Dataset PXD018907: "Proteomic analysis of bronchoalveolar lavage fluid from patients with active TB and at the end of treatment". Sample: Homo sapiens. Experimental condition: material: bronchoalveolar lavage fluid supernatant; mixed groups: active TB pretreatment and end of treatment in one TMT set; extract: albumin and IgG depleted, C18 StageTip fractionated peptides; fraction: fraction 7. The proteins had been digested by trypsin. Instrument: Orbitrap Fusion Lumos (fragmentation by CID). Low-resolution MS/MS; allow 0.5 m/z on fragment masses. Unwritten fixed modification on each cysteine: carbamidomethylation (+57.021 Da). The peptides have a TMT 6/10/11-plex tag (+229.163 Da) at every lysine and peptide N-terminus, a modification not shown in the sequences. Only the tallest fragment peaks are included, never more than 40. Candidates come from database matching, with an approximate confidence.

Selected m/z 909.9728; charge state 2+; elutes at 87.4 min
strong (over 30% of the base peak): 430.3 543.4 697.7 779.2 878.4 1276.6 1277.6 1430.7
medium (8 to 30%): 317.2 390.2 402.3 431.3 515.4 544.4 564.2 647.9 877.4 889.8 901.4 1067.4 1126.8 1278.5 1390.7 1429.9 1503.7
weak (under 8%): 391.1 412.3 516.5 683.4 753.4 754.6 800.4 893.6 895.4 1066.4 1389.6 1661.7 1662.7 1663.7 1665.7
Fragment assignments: 317.2: b1 | 390.2: y3 | 391.1: y3 M+1 | 402.3: a2 | 412.3: b2-H2O | 430.3: b2 | 431.3: b2 M+1 | 515.4: a3 | 543.4: b3 | 544.4: b3 M+1 | 753.4: b5 | 1066.4: y9 | 1276.6: y11 | 1389.6: y12 | 1429.9: b11
Peptide: SLLPLGCWSADSQR, 0.75 or something unlisted, 0.25
Precursor neutral mass: 1817.931 Da